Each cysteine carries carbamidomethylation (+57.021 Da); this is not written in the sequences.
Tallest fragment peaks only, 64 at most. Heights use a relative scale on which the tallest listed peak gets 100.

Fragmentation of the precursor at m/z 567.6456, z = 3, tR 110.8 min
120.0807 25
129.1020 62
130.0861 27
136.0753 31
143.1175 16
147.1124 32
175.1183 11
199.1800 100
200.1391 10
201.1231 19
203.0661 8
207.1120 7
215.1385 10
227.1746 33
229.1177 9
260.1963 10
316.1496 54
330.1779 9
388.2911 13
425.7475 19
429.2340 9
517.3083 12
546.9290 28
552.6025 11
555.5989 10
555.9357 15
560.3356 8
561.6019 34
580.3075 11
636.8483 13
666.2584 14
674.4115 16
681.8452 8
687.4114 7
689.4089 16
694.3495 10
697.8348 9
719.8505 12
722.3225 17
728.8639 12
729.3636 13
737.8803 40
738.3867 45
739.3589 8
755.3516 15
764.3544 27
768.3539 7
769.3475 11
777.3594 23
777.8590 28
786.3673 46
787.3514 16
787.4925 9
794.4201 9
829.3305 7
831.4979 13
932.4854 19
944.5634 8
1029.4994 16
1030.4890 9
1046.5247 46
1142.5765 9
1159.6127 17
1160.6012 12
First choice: LLSDLLNNEWDKLK
Match confidence: firm, 99%
Modified residues: none; Molecular formula: C77H125N19O24; From protein: DUF445 family protein (BATR1942_02515, A0ABM5LUG1); Residues: 233-246; Species: Bacillus atrophaeus; Precursor neutral mass: 1699.915 Da
Matched peaks: 147.1124 y1 +K | 260.1963 y2 +L | 388.2911 y3 +K | 932.4854 y7 | 1046.5247 y8 +N | 1159.6127 y9 +L | 580.3075 y9^2 | 636.8483 y10^2 +L | 737.8803 y12^2 +SD | 794.4201 y13^2 +L | 227.1746 b2 +LL | 429.2340 b4 +SD | 129.1020 y1-H2O | 130.0861 y1-NH3 | 1029.4994 y8-NH3 | 1142.5765 y9-NH3 | 729.3636 y12-NH3^2 | 199.1800 a2 | 316.1496 internal-LSD | 738.3867 y12^2 isotope

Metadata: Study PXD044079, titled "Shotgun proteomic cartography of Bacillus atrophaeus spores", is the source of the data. Sample: Bacillus atrophaeus ATCC 9372. Sample details: strain: ATCC 9372; material: spores; extract: SDS-PAGE single band, trypsin digest. The proteins underwent trypsin digestion. The data come from Q Exactive HF.